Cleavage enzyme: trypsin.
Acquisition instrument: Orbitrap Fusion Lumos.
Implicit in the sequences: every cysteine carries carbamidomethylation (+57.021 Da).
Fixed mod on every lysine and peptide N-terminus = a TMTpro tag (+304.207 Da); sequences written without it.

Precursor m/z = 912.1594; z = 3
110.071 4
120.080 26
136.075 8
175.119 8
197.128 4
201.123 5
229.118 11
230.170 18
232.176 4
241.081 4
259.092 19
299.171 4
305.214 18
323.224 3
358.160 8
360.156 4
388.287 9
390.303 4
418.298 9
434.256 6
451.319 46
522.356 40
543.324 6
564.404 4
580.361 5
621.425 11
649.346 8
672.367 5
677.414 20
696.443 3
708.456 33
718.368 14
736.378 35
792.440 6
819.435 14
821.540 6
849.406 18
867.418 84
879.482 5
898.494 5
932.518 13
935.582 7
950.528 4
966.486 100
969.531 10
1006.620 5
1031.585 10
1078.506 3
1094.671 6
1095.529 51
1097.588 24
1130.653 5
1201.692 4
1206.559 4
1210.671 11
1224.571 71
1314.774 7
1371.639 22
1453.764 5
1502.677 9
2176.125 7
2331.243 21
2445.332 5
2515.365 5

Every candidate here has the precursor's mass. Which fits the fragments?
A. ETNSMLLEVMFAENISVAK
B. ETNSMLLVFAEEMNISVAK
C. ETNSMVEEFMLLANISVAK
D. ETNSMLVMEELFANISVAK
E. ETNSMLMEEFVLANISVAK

Select C (ETNSMVEEFMLLANISVAK). b and y ion matches: 10 for A, 10 for B, 16 for C, 11 for D and 11 for E.

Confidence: 0.99
Peaks accounted for: 120.080 (F immonium), 201.123 (int. IS), 229.118 (int. VE), 241.081 (int. EE-H2O), 259.092 (int. EE), 299.171 (int. LAN), 305.214 (tag ion), 358.160 (int. VEE), 360.156 (int. MVE), 434.256 (b1), 451.319 (y1), 522.356 (y2), 621.425 (y3), 649.346 (b3), 708.456 (y4), 718.368 (b4-H2O), 736.378 (b4), 821.540 (y5), 849.406 (b5-H2O), 867.418 (b5), 935.582 (y6), 966.486 (b6), 1006.620 (y7), 1078.506 (b7-NH3), 1095.529 (b7), 1206.559 (b8-H2O), 1224.571 (b8), 1371.639 (b9), 1502.677 (b10)